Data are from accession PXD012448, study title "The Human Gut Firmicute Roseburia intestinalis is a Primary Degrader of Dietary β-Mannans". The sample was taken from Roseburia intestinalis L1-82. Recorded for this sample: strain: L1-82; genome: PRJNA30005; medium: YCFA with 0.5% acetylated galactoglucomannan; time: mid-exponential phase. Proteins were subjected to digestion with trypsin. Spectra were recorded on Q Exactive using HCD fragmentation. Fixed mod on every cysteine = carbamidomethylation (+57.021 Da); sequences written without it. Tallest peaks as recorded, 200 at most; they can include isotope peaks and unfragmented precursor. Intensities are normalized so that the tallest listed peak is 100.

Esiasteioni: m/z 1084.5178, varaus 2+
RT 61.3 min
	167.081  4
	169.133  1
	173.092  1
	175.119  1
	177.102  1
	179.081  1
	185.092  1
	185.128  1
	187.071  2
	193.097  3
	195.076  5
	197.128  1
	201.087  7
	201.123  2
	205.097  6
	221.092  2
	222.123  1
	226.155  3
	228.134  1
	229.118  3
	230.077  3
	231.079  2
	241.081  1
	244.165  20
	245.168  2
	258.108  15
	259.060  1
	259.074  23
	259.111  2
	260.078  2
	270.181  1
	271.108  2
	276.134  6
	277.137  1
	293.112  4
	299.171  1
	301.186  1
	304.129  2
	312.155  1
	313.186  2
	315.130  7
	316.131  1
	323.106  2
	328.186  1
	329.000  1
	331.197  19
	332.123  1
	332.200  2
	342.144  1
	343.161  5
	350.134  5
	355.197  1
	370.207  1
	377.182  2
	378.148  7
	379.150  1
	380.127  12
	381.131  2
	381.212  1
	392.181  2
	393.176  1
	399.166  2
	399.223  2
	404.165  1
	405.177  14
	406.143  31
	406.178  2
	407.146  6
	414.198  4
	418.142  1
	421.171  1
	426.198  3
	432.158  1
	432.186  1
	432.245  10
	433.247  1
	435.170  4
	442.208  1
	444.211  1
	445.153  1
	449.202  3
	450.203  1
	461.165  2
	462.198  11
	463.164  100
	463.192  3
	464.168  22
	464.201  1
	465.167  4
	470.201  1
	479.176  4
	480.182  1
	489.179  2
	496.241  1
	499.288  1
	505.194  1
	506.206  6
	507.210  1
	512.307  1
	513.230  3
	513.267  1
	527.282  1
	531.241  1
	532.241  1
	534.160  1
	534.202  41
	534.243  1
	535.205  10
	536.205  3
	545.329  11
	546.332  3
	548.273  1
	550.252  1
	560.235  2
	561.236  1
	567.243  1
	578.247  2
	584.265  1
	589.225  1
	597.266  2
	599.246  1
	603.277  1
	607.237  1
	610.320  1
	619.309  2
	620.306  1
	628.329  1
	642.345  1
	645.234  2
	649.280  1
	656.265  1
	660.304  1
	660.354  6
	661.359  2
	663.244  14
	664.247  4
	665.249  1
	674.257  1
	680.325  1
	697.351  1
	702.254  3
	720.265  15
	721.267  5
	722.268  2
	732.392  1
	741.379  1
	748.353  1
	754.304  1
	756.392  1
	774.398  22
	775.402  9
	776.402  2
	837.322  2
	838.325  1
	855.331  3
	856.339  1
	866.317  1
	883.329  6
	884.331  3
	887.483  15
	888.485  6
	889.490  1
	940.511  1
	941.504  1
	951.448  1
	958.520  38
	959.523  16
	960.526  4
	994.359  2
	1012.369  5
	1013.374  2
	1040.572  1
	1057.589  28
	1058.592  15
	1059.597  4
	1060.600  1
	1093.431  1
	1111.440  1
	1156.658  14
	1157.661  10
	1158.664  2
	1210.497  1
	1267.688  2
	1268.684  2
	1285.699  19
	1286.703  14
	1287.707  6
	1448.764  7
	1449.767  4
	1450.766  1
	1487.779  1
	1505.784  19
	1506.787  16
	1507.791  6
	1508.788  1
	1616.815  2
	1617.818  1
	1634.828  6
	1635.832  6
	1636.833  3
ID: (pyro)-QM(ox)FGAEGYEVVAINDLTSPK (0.99)
Molecular formula: C96H146N22O33S
Cleavages seen: 17 of 19
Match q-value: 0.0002
Taxon: Roseburia intestinalis
Residues whose order the peaks leave open: Q1-M2, P19-K20
Matched peaks:
mz,ion
463.164,b(4)
534.202,b(5)
958.520,y(9)
406.143,b(3)
1057.589,y(10)
259.074,b(2)
774.398,y(7)
464.168,b(4) M+1
244.165,y(2)
1505.784,y(14)
331.197,y(3)
1285.699,y(12)
1506.787,y(14) M+1
959.523,y(9) M+1
720.265,b(7)
887.483,y(8)
1058.592,y(10) M+1
258.108,internal-GAE
1156.658,y(11)
405.177,internal-FGAE
663.244,b(6)
1286.703,y(12) M+1
545.329,y(5)
535.205,b(5) M+1
432.245,y(4)
1157.661,y(11) M+1
775.402,y(7) M+1
315.130,internal-GAEG
378.148,a(3)
1448.764,y(13)
201.087,internal-AE
883.329,b(8)
1635.832,y(15) M+1
506.206,a(5)
407.146,b(3) M+1
205.097,internal-FG
660.354,y(6)
1287.707,y(12) M+2
888.485,y(8) M+1
1634.828,y(15)
1507.791,y(14) M+2
276.134,internal-FGA
721.267,b(7) M+1
350.134,internal-EGY
343.161,internal-IND
195.076,b(2)-CH4SO
1012.369,b(9)
414.198,internal-AIND
664.247,b(6) M+1
960.526,y(9) M+2
167.081,internal-SP-H2O
1059.597,y(10) M+2
293.112,internal-YE
1449.767,y(13) M+1
465.167,b(4) M+2
435.170,a(4)
479.176,internal-EGYE
449.202,internal-GYEV
702.254,b(7)-H2O
546.332,y(5) M+1
855.331,a(8)
193.097,internal-GY-CO
229.118,internal-EV
230.077,internal-ND
536.205,b(5) M+2
1636.833,y(15) M+2
226.155,y(2)-H2O
884.331,b(8) M+1
260.078,b(2) M+1
1158.664,y(11) M+2
187.071,internal-EG
399.166,b(4)-CH4SO
1013.374,b(9) M+1
221.092,internal-GY
1268.684,y(12)-NH3
201.123,internal-EV-CO
399.223,internal-EVVA
332.200,y(3) M+1
994.359,b(9)-H2O
1267.688,y(12)-H2O
392.181,internal-YEV
245.168,y(2) M+1
259.111,internal-GAE M+1
406.178,internal-FGAE M+1
1616.815,y(15)-H2O
776.402,y(7) M+2
645.234,b(6)-H2O
722.268,b(7) M+2
661.359,y(6) M+1
313.186,y(3)-H2O
889.490,y(8) M+2
1093.431,b(10)-H2O
856.339,a(8) M+1
507.210,a(5) M+1
185.092,internal-SP
342.144,b(3)-CH4SO
332.123,internal-EGY-H2O
599.246,b(6)-CH4SO
1450.766,y(13) M+2
1617.818,y(15)-H2O M+1
433.247,y(4) M+1
328.186,internal-EVV
450.203,internal-GYEV M+1
421.171,internal-AEGY
1508.788,y(14) M+3
940.511,y(9)-H2O
299.171,internal-AIN
656.265,b(7)-CH4SO
1111.440,b(10)
1060.600,y(10) M+3
228.134,internal-IN
470.201,b(5)-CH4SO
379.150,a(3) M+1
277.137,internal-FGA M+1
445.153,b(4)-H2O
665.249,b(6) M+2
444.211,internal-NDLT
756.392,y(7)-H2O
316.131,internal-GAEG M+1
270.181,internal-VVA
185.128,internal-AI
173.092,internal-AE-CO
1210.497,b(11)
1487.779,y(14)-H2O
177.102,internal-FG-CO
642.345,y(6)-H2O
480.182,internal-EGYE M+1